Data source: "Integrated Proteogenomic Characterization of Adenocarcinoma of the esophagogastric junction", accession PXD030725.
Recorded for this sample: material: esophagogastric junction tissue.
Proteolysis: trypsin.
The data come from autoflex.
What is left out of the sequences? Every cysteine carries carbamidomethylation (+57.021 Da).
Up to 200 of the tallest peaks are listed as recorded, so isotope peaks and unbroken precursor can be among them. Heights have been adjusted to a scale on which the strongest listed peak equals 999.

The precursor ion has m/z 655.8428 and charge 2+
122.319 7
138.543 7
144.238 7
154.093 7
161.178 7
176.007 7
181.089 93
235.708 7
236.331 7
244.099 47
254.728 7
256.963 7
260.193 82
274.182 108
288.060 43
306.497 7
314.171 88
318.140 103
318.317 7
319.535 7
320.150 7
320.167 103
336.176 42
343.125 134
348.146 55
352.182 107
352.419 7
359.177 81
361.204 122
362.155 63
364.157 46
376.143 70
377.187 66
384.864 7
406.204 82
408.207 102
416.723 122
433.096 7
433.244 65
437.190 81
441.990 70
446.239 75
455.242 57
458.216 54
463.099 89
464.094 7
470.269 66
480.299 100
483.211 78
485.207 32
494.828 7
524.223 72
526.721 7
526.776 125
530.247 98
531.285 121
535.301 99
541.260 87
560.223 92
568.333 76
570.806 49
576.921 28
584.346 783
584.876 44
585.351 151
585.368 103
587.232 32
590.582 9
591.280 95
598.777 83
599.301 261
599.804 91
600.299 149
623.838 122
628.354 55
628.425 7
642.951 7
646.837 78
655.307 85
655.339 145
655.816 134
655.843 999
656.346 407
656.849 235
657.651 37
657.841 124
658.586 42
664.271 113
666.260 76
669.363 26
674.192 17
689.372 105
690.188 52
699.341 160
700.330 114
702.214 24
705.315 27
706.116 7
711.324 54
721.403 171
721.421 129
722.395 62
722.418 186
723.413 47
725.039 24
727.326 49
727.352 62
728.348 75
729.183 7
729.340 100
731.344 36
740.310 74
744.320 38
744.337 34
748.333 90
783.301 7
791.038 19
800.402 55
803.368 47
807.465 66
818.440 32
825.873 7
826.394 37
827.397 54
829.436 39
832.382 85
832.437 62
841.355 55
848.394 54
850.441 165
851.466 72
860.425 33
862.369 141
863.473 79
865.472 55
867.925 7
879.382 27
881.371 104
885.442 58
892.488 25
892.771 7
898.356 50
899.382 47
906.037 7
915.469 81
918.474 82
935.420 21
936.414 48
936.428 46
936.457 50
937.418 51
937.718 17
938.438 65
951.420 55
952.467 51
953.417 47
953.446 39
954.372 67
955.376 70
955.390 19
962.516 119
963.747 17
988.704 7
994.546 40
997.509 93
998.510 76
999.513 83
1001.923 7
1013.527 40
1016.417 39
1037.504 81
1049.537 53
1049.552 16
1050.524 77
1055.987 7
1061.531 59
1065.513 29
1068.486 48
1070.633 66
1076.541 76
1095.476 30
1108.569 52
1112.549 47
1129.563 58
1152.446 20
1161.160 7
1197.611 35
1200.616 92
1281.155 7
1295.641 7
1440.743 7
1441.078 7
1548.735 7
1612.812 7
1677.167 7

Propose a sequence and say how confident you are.
LEAFEHPNVVR
Estimated confidence: 99%
Close rivals: nothing close

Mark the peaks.
274.182 = y2; 314.171 = b3; 361.204 = y6 2+; 364.157 = int(EHP); 416.723 = y7-H2O 2+; 470.269 = y4-NH3; 485.207 = int(AFEH); 584.346 = y5; 585.351 = y5 isotope; 599.301 = y10 2+; 599.804 = y10 2+ isotope; 646.837 = precursor-H2O 2+; 655.843 = precursor 2+; 656.346 = precursor 2+ isotope; 656.849 = precursor 2+ 2nd isotope; 699.341 = a6; 721.403 = y6; 727.352 = b6; 832.437 = y7-H2O; 850.441 = y7; 938.438 = b8; 997.509 = y8; 998.510 = y8 isotope; 999.513 = y8 2nd isotope; 1037.504 = b9; 1050.524 = y9-H2O; 1197.611 = y10

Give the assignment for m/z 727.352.
The peak at m/z 727.352 is the ion b6, which here means the first 6 residues (LEAFEH), charge 1+.